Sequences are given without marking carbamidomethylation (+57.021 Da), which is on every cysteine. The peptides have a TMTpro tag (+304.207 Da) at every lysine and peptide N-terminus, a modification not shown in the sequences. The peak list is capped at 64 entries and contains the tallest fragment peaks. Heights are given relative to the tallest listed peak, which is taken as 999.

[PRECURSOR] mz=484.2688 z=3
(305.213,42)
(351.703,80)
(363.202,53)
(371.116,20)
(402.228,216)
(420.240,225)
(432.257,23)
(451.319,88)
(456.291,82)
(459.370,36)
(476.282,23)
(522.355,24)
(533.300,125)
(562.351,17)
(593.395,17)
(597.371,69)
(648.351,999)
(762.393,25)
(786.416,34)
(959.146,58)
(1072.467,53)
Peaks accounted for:
intact tag 305.21
y3 363.20
y7++ 402.23
b1 420.24
y4 476.28
y5 533.30
b3 648.35
b4 762.39
y7-NH3 786.42
Proposed peptides:
* DLDNRGLSRT | 0.99
Modifications: only the fixed ones | Formula: C53[13C]7H104N18[15N]2O21 | Theoretical neutral mass: 1449.7860 Da | Error: -1.0 ppm | Protein: Dolichyl-diphosphooligosaccharide--protein glycosyltransferase subunit STT3A (STT3A, P46977) | Position in protein: 696-705 | Organism: Homo sapiens | Order not shown by the fragments: L2-D3, S8-T10

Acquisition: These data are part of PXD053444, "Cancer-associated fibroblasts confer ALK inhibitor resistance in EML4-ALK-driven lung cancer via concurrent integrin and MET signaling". The sample was prepared from Homo sapiens. The sample: run type: fraction series; extract: whole proteome (no phospho-enrichment); tmt channels: vehicle (DMSO) or ALK inhibitor (AL1), monoculture or coculture with fibroblasts, 4 replicates each; fraction: 07. The enzyme used for digestion was trypsin. Mass spectrometer: Q Exactive.